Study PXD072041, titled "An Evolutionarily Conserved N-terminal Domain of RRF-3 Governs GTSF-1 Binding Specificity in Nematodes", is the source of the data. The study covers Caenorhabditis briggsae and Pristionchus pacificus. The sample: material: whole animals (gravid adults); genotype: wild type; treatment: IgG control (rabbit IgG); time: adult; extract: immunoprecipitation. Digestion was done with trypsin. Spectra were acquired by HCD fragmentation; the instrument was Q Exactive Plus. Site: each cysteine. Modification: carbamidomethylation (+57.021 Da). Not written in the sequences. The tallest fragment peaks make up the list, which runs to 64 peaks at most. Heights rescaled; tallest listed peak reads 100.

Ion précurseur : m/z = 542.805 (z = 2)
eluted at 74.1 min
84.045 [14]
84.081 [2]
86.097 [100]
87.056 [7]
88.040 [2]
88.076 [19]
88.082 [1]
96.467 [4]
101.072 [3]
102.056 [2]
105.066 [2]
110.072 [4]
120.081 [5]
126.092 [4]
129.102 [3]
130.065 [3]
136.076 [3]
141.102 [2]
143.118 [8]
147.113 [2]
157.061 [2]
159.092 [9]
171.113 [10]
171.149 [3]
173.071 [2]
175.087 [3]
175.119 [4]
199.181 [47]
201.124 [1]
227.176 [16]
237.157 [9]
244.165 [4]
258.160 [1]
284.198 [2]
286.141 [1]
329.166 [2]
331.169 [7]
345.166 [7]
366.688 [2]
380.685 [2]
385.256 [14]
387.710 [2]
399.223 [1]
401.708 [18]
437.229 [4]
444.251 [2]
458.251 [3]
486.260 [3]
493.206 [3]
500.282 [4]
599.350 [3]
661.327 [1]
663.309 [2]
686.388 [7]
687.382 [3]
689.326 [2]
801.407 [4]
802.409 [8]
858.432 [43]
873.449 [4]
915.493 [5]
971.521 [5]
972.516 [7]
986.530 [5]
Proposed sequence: LLGDSVDPLR
Confidence: confident
Formula: C47H81N13O16
Explained intensity: 57%
Bond coverage: 8 of 9
From protein: CCR4-NOT transcription complex subunit 1 (WBGene00104951, A0A2A6BAN7)
Position in protein: 2046-2055
What each peak is: 175.119 (y1), 385.256 (y3), 500.282 (y4), 599.350 (y5), 686.388 (y6), 801.407 (y7), 858.432 (y8), 971.521 (y9), 227.176 (b2), 284.198 (b3), 399.223 (b4), 486.260 (b5), 199.181 (a2), 143.118 (internal LG-CO), 171.113 (internal LG), 286.141 (internal LGD), 86.097 (immonium L/I), 88.040 (immonium D)